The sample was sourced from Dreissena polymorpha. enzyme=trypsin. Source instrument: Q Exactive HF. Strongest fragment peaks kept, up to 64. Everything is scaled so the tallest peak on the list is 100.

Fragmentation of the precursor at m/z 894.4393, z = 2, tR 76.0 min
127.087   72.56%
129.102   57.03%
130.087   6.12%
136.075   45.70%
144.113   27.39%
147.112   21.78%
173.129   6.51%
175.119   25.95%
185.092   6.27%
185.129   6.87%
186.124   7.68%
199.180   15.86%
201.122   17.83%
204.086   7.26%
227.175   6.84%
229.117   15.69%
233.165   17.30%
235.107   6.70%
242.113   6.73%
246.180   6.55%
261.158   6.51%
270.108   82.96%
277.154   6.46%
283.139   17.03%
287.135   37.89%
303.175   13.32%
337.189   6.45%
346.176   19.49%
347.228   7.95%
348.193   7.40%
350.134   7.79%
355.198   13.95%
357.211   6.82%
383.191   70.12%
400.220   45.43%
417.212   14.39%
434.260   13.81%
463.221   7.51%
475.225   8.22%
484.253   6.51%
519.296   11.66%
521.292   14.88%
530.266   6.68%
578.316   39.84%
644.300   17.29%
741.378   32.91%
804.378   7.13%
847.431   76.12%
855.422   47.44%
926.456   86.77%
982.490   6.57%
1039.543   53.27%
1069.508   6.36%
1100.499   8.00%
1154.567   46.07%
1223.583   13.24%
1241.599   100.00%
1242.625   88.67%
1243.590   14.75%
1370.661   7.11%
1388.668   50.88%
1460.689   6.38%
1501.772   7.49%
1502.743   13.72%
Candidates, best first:
  K[+43.0058]DLFSDIANYGSSTVK, probability 0.85
  none of these, probability 0.15
Mods: carbamylation on K1
Calculated mass: 1786.8737 Da
Precursor error: -5.4 ppm
Bond coverage: 14 of 15
Source protein: VWFD domain-containing protein (DPMN_105036, A0A9D4H8U5)
Residues: 940-955
Species: Dreissena polymorpha
Precursor neutral mass: 1786.864 Da
Annotation: y1-H2O+ 129.10, y1-NH3+ 130.09, Imm-Y 136.08, a1+ 144.11, y1+ 147.11, int. TV-CO 173.13, int. IA 185.13, int. TV 201.12, int. DL 229.12, int. LF-CO 233.17, int. FS 235.11, y2+ 246.18, int. LF 261.16, b2-NH3+ 270.11, b2+ 287.14, y3+ 347.23, int. LFS 348.19, int. FSD 350.13, b3-NH3+ 383.19, b3+ 400.22, y4+ 434.26, int. DLFS 463.22, y5+ 521.29, b4-NH3+ 530.27, y6+ 578.32, y7+ 741.38, y8+ 855.42, y9+ 926.46, y10+ 1039.54, y11+ 1154.57, y12-H2O+ 1223.58, y12+ 1241.60, y13-H2O+ 1370.66, y13+ 1388.67